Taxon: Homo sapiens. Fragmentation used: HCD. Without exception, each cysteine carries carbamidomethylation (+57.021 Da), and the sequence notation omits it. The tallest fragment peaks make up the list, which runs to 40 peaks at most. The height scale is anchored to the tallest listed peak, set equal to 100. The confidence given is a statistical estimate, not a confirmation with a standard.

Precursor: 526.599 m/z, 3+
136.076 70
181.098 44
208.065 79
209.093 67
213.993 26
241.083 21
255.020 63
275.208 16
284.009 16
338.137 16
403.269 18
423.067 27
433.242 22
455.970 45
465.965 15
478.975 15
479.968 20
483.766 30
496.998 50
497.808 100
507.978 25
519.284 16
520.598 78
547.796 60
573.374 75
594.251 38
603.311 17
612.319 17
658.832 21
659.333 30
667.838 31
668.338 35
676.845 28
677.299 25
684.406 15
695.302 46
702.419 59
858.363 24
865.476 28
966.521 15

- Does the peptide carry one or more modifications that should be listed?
  None to report.

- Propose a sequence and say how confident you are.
  QPEEGATYEGIQKK (confident, 99%)

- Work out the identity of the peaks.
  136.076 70 imm Y
181.098 44 n/a
208.065 79 n/a
209.093 67 b(2)-NH3
213.993 26 n/a
241.083 21 n/a
255.020 63 n/a
275.208 16 y(2)
284.009 16 n/a
338.137 16 b(3)-NH3
403.269 18 y(3)
423.067 27 n/a
433.242 22 y(7) 2+
455.970 45 n/a
465.965 15 n/a
478.975 15 n/a
479.968 20 n/a
483.766 30 y(8) 2+
496.998 50 n/a
497.808 100 n/a
507.978 25 n/a
519.284 16 y(9) 2+
520.598 78 prec-H2O 3+
547.796 60 y(10) 2+
573.374 75 y(5)
594.251 38 b(6)-H2O
603.311 17 y(11)-H2O 2+
612.319 17 y(11) 2+
658.832 21 n/a
659.333 30 n/a
667.838 31 y(12)-H2O 2+
668.338 35 y(12)-H2O 2+ 13C
676.845 28 y(12) 2+
677.299 25 n/a
684.406 15 y(6)-H2O
695.302 46 b(7)-H2O
702.419 59 y(6)
858.363 24 b(8)-H2O
865.476 28 y(7)
966.521 15 y(8)

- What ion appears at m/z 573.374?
  That peak, m/z 573.374, is y(5): the last 5 residues (GIQKK), charge 1+.